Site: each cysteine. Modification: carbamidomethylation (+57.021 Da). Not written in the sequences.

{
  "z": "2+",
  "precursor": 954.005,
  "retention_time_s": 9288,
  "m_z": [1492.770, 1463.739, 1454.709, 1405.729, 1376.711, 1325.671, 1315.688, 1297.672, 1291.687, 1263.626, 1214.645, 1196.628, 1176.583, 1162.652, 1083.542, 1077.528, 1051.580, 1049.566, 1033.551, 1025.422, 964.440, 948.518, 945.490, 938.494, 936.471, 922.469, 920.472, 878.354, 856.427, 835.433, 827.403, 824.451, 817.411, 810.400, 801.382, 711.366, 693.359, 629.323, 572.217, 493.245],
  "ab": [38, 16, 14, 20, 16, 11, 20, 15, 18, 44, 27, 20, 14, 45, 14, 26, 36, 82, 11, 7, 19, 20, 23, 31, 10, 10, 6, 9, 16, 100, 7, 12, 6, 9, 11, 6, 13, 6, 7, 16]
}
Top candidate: KPNLEELNIYTVTMNK
Confidence in the match: 0.99
Modified residues: none
Intensity explained: 35%
Organism: Toxoplasma gondii
Order not shown by the fragments: K1-L4, T13-K16
Matched peaks:
493.245	y4
693.359	y6
856.427	y7
1083.542	y9
1196.628	y10
1325.671	y11
1454.709	y12
711.366	b6
824.451	b7
938.494	b8
1051.580	b9
1214.645	b10
1315.688	b11
920.472	b8-H2O
1033.551	b9-H2O
1297.672	b11-H2O
945.490	parent-NH3^2
Probable second peptide in the scan: LATQSNEITIPVTFESR, 2+, precursor 953.50. Ions: y7 835.433, y8 948.518, y9 1049.566, y10 1162.652, y11 1291.687, y12 1405.729, y13 1492.770

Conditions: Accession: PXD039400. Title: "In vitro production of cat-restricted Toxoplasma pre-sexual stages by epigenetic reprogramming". Species in the dataset: Homo sapiens and Toxoplasma gondii RH. Recorded for this sample: strain: RH AP2XII-1 mAID / AP2XI-2 mAID; material: infected human foreskin fibroblast cells; genotype: AP2XII-1 and AP2XI-2 conditional double knockdown (auxin-inducible degron); treatment: indole-3-acetic acid (AP2 depletion); time: 48 h; medium: DMEM with 10% fetal bovine serum. Proteins were digested with trypsin. Measured on Q Exactive HF.